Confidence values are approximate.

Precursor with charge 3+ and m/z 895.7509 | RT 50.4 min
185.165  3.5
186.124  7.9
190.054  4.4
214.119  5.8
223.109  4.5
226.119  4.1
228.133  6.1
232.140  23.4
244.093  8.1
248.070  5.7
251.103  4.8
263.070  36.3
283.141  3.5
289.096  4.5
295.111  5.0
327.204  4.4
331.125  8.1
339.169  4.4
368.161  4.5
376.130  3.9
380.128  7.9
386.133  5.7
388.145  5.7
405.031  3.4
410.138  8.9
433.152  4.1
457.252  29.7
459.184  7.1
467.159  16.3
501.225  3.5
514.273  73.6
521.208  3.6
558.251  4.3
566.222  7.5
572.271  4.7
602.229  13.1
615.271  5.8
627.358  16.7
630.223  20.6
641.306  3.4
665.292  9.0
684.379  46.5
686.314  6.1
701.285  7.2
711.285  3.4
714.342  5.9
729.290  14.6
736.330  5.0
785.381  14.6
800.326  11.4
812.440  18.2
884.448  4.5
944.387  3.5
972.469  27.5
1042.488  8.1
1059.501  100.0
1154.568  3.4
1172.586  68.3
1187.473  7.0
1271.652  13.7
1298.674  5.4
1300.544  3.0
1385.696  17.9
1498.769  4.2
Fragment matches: y2 +GR 232.140, y4 +PQ 457.252, y5 +G 514.273, y6 +L 627.358, y7 +G 684.379, y8 +Q 812.440, y9 +C[Carbamidomethyl] 972.469, y10 +S 1059.501, y11 +I 1172.586, y12 +V 1271.652, y13 +N 1385.696, y14 +L 1498.769, b2 +DM[Oxidation] 263.070, b3 +F 410.138, b4 +G 467.159, b5 +Y 630.223, b6 +V 729.290, b7 +A 800.326, b9 +GS 944.387, b11 +DQ 1187.473, b12 +L 1300.544, y11-H2O 1154.568, b5-CH4SO 566.222, b6-CH4SO 665.292, b6-H2O 711.285, b7-CH4SO 736.330, a5 602.229, int NV-CO 186.124, int NV 214.119, int PQ 226.119, int LN 228.133, int DQ 244.093, int SC[Carbamidomethyl] 248.070, int GPQ 283.141, int C[Carbamidomethyl]Q 289.096, int M[Oxidation]F 295.111, int LNV 327.204, int SDQ 331.125, int FGY 368.161, int SC[Carbamidomethyl]Q 376.130, int GSDQ 388.145, int SC[Carbamidomethyl]QG 433.152
Peptide: DM[Oxidation]FGYVAGSDQLNVISC[Carbamidomethyl]QGLGPQGR, very strong
Modifications: oxidation on M2 and carbamidomethylation on C17; Theoretical neutral mass: 2684.2323 Da; Mass error: -0.5 ppm; Explained intensity: 85%; Bonds covered: 19 of 24; Protein match: Collagen alpha-1(VI) chain (COL6A1, A0A8C0Z1U8); Residues: 757-781; Taxon: Canis lupus; Order not fixed by the main ion series: D1-M2, G8-S9, D10-Q11, P22-Q23, G24-R25

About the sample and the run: Derived from Canis lupus familiaris. Proteins were proteolysed with trypsin. Spectra were acquired on Q Exactive Plus.